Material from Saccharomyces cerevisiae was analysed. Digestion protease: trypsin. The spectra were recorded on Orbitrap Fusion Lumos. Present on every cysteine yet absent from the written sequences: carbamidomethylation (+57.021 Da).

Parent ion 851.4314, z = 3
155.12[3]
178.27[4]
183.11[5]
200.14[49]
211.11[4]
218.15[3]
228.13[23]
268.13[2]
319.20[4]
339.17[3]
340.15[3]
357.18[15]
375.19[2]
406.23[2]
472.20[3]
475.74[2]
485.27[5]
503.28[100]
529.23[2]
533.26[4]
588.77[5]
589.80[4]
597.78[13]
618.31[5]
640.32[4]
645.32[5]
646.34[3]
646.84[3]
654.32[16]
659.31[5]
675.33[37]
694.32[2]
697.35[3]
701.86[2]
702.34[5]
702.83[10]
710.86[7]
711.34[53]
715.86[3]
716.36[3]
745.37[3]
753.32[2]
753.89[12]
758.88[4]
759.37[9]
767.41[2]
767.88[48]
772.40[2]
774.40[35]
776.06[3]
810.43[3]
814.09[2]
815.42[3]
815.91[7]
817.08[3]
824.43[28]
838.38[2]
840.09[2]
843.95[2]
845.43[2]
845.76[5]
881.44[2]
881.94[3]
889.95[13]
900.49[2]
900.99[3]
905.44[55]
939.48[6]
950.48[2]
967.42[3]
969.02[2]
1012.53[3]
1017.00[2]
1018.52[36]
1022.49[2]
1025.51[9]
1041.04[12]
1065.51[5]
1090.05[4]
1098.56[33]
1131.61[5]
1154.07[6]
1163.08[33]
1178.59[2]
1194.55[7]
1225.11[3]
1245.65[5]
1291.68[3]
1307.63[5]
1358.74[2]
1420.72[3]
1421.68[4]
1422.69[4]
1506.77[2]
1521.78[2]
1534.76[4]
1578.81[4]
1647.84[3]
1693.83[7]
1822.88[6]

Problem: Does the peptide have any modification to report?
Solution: Yes. Reportable: deamidation on N4.

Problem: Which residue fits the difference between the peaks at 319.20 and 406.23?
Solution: The interval measures 87.03 and matches serine (S), residue mass 87.03.

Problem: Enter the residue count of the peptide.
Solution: 24 residues long.

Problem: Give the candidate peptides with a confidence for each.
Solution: NLEN[+0.9840]GSHLRGDINILMVGDPSTAK 99%

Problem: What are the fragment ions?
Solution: 200.14: a2, 211.11: b2-NH3, 218.15: y2, 228.13: b2, 319.20: y3, 339.17: b3-H2O, 340.15: b3-NH3, 357.18: b3, 406.23: y4, 472.20: b4, 485.27: y5-H2O, 503.28: y5, 529.23: b5, 588.77: b11-H2O^2+, 597.78: b11^2+, 618.31: y6, 645.32: b12-H2O^2+, 654.32: b12^2+, 675.33: y7, 702.34: b13-H2O^2+, 702.83: b13-NH3^2+, 711.34: b13^2+, 753.32: b7, 758.88: b14-H2O^2+, 759.37: b14-NH3^2+, 767.88: b14^2+, 774.40: y8, 815.42: b15-H2O^2+, 815.91: b15-NH3^2+, 824.43: b15^2+, 843.95: y16^2+, 845.43: precursor-H2O^3+, 845.76: precursor-NH3^3+, 881.44: b16-NH3^2+, 881.94: b16-NH3^2+ isotope, 889.95: b16^2+, 900.49: y17^2+, 900.99: y17^2+ isotope, 905.44: y9, 939.48: b17^2+, 969.02: y18^2+, 1012.53: y19^2+, 1017.00: b19-NH3^2+, 1018.52: y10, 1022.49: b9, 1025.51: b19^2+, 1041.04: y20^2+, 1090.05: y21-NH3^2+, 1098.56: y21^2+, 1131.61: y11, 1154.07: y22-H2O^2+, 1163.08: y22^2+, 1194.55: b11, 1245.65: y12, 1307.63: b12, 1358.74: y13, 1421.68: b13, 1422.69: b13 isotope, 1506.77: a14, 1534.76: b14, 1647.84: b15

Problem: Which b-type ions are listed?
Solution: b2, b3, b4, b5, b7, b9, b11, b12, b13, b14, b15, b16, b17 and b19.

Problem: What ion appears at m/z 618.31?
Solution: The annotation at m/z 618.31 is y6, which stands for the last 6 residues (DPSTAK), charge 1+.